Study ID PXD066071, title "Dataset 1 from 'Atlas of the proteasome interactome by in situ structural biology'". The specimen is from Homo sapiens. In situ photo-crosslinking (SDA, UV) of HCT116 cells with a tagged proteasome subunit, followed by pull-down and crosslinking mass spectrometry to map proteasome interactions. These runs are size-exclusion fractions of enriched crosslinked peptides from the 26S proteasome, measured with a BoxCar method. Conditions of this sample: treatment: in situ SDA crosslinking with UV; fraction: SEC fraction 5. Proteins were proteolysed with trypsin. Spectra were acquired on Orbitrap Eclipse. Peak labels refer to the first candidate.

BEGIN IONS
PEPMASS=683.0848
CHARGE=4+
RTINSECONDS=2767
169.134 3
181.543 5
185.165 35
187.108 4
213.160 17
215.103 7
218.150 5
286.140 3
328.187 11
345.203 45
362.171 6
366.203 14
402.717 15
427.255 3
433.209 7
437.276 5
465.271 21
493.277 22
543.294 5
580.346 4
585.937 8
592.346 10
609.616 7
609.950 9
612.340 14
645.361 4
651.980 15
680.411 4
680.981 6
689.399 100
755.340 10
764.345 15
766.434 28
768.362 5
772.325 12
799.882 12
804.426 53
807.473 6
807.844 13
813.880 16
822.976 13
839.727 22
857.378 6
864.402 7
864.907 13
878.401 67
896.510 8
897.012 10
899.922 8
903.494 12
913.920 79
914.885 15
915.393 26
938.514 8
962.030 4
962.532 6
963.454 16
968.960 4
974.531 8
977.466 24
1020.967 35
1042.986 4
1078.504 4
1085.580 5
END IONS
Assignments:
185.165 → a2
213.160 → b2
218.150 → y2
286.140 → internal AVD
328.187 → b3
345.203 → y6++
362.171 → internal DVF
402.717 → y7++
427.255 → b4
433.209 → internal DVFA
493.277 → y4
543.294 → internal PVFQA
592.346 → y5
645.361 → b6
689.399 → y6
804.426 → y7
864.907 → y17++
903.494 → y8
968.960 → y19-NH3++
974.531 → y9
977.466 → y19++
1042.986 → y20++
1078.504 → y21++
Candidate: VIDVFAMPQSGTGVSVEAVDPVFQAK + a calcium ion in place of two protons (+37.947 Da) (site open)
Assignment confidence: 90%
Protein: 26S proteasome non-ATPase regulatory subunit 14 (PSMD14, O00487); Organism: Homo sapiens; Observed mass: 2728.310 Da